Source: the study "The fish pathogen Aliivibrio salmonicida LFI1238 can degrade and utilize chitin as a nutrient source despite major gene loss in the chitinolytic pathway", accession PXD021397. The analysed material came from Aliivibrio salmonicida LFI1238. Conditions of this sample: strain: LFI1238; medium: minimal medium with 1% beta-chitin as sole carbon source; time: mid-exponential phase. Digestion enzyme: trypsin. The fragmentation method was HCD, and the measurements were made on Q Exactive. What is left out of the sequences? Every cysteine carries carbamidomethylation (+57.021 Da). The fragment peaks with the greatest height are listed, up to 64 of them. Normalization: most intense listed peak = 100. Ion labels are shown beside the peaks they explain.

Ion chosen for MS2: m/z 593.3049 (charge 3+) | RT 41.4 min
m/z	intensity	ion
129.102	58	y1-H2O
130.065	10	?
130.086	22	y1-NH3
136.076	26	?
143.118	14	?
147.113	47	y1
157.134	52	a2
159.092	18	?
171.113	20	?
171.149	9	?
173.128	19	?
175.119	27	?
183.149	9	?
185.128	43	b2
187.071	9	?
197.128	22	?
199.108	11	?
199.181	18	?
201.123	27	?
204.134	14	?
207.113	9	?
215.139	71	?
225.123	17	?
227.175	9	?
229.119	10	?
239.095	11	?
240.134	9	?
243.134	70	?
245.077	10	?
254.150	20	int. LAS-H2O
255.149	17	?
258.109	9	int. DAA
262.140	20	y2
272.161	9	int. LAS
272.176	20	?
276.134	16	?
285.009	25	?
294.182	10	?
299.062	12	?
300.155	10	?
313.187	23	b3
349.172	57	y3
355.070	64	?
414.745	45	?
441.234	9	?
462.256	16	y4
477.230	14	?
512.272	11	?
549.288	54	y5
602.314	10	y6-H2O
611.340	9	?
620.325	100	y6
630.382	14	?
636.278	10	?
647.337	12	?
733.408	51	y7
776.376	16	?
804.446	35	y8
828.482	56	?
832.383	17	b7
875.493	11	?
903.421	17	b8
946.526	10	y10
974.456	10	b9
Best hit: LAQFQEDAAALASISDK - 99%
Modified residues: none | Error: +2.0 ppm | Bond coverage: 12 of 16 | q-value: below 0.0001 | Measured neutral mass: 1776.893 Da | Residues the ladder does not order: L1-A2, F4-D7